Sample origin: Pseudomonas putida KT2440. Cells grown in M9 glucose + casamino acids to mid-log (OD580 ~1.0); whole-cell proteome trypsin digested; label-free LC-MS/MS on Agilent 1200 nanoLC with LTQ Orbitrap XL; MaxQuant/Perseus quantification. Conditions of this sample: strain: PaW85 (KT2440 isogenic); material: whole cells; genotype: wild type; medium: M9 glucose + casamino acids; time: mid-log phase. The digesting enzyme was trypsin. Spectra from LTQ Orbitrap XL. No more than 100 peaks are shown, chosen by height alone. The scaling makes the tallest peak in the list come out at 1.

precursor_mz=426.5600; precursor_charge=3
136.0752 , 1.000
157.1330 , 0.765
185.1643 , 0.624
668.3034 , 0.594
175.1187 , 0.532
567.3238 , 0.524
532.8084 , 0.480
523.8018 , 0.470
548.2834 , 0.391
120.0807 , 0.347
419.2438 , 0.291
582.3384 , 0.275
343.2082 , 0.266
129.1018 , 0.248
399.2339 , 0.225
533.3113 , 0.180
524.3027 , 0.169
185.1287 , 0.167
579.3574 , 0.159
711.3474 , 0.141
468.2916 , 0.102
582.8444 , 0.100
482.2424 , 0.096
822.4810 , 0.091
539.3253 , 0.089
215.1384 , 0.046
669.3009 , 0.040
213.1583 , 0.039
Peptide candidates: {"ERIPAYEMIR": "99%"}
Mods: none; Chemical formula: C56H92N16O16S; Explained intensity: 38%; Source protein: UPF0313 protein PP_4872 (PP_4872, Q88DF3); Species: Pseudomonas putida; Neutral mass: 1276.658 Da; Residues whose order the peaks leave open: E1-I3, P4-A5, M8-I9
Peak assignments: Imm-Y at 136.0752, y1 at 175.1187, b3 at 399.2339, y3 at 419.2438, a5 at 539.3253, y4 at 548.2834, b5 at 567.3238, y5 at 711.3474